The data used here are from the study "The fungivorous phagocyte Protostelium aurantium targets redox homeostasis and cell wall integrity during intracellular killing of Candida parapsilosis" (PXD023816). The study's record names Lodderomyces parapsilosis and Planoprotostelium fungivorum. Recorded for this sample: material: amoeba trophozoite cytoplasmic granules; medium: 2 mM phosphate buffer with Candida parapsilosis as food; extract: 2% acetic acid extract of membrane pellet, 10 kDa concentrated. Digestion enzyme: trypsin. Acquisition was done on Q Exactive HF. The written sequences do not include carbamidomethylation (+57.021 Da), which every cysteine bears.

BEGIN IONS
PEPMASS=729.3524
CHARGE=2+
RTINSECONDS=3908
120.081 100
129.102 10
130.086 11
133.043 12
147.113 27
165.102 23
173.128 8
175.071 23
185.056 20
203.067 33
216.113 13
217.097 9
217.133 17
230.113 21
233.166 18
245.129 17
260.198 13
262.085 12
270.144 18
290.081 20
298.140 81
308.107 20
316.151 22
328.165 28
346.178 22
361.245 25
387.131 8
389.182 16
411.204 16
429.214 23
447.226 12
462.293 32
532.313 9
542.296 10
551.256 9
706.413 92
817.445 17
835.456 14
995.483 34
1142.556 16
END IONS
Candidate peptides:
- DSLFCEPFTTLK (0.99)
Elemental formula: C66H100N14O21S
Theoretical neutral mass: 1456.6908 Da
Observed mass: 1456.690 Da
Annotation: 120.08 is F immonium | 129.10 is y1-H2O | 130.09 is y1-NH3 | 133.04 is C(cam) immonium | 147.11 is y1 | 175.07 is a2 | 185.06 is b2-H2O | 203.07 is b2 | 217.13 is internal PF-CO | 245.13 is internal PF | 260.20 is y2 | 262.09 is internal CE-CO | 290.08 is internal CE | 298.14 is b3-H2O | 308.11 is internal FC | 316.15 is b3 | 328.17 is internal PFT-H2O | 346.18 is internal PFT | 361.25 is y3 | 387.13 is internal CEP | 447.23 is internal PFTT | 462.29 is y4 | 706.41 is y6 | 817.45 is y7-H2O | 835.46 is y7 | 995.48 is y8 | 1142.56 is y9